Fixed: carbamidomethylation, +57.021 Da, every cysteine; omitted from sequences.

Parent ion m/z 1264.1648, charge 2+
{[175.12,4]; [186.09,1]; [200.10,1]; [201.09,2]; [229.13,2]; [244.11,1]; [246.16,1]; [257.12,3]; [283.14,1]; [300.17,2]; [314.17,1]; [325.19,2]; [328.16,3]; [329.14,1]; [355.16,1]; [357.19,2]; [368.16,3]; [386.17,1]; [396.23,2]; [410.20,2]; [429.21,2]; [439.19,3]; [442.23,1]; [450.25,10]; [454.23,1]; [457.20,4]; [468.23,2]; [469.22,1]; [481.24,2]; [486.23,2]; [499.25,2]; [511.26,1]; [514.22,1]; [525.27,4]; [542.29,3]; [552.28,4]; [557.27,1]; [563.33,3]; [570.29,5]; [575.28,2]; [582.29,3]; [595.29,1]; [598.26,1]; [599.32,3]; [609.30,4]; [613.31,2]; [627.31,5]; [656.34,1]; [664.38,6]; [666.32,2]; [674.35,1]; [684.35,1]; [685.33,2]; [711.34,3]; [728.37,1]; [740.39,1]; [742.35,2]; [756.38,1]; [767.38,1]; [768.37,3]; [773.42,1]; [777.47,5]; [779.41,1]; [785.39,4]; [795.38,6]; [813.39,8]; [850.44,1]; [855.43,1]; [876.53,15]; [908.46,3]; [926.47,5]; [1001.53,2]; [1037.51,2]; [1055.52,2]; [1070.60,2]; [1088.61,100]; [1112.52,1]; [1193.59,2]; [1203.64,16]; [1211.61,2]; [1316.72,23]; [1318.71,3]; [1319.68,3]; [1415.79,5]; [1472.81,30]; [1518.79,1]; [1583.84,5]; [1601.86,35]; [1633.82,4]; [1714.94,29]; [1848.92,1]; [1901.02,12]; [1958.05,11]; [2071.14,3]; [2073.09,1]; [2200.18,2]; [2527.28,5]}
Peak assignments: y1 175.12, b3 186.09, internal-AGA 200.10, internal-AE 201.09, y2-NH3 229.13, internal-GW 244.11, y2 246.16, b4 257.12, a5 300.17, b5 328.16, internal-GAAE 329.14, internal-LGW 357.19, a6 429.21, b6-H2O 439.19, y4 450.25, b6 457.20, internal-ELGW 486.23, a7 542.29, b7-H2O 552.28, y5 563.33, b7 570.29, b8-H2O 609.30, b8 627.31, y6 664.38, y7 777.47, a9 785.39, b9-H2O 795.38, b9 813.39, y8 876.53, b10-H2O 908.46, b10 926.47, b11-H2O 1037.51, b11 1055.52, y10-H2O 1070.60, y10 1088.61, b13-H2O 1193.59, y11 1203.64, b13 1211.61, y12 1316.72, y13 1415.79, y14 1472.81, y15-H2O 1583.84, y15 1601.86, y16 1714.94, y17 1901.02, y18 1958.05, y19 2071.14, y20 2200.18
Leading candidate: GAGAAELGWIEGVLDPDVLTIGFAR 0.99
Modified residues: none; Monoisotopic mass: 2526.3118 Da; Precursor mass error: +1.3 ppm; Intensity explained: 82%; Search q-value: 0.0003; Organism: Streptomyces rimosus; Order not shown by the fragments: G1-G3, P16-D17, G22-F23

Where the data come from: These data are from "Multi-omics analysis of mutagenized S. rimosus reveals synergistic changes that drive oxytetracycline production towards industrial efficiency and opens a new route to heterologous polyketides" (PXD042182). Sample source (organism): Streptomyces rimosus subsp. rimosus. Sample conditions: material: cells. Cleaved with trypsin. Instrument = Q Exactive HF. Where isotope peaks gave a fragment's charge, it was converted to its singly charged m/z.